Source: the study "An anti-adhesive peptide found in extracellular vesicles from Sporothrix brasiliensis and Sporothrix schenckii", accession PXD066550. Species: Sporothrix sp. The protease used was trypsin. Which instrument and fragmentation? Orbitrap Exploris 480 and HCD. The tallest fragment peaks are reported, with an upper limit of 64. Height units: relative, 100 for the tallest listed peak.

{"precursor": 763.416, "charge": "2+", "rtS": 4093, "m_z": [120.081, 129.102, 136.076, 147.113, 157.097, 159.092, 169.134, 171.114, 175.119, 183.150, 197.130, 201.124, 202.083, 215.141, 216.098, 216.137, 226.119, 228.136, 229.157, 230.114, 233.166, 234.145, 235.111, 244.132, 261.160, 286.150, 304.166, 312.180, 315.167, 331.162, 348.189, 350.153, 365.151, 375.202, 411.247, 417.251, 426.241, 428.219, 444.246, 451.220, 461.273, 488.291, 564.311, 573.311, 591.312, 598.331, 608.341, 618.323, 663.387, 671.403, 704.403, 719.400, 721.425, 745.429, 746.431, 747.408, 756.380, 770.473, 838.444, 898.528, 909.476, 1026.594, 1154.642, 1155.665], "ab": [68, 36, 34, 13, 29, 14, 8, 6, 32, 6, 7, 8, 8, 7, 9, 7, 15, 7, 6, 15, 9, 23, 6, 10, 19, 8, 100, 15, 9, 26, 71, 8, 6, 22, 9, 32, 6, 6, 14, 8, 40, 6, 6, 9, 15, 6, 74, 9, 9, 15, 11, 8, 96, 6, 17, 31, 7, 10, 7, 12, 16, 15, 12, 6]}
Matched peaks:
- y1 +R, 175.119
- y2 +H, 312.180
- y3 +V, 411.247
- y5 +FL, 671.403
- y6 +V, 770.473
- y7 +Q, 898.528
- y8 +Q, 1026.594
- y9 +Q, 1154.642
- b1 +[Carbamyl]-L, 157.097
- b2 +S, 244.132
- b2-H2O, 226.119
- a1, 129.102
- a2, 216.137
- internal QVF, 375.202
- internal QVFL, 488.291
- immonium F, 120.081
Proposed sequence: [Carbamyl]-LSQQQQVFLVHR (0.85)
Mods: carbamylation on the N-terminus
Chemical formula: C67H108N22O19
Monoisotopic mass: 1524.8161 Da
Cleavages seen: 10 of 11
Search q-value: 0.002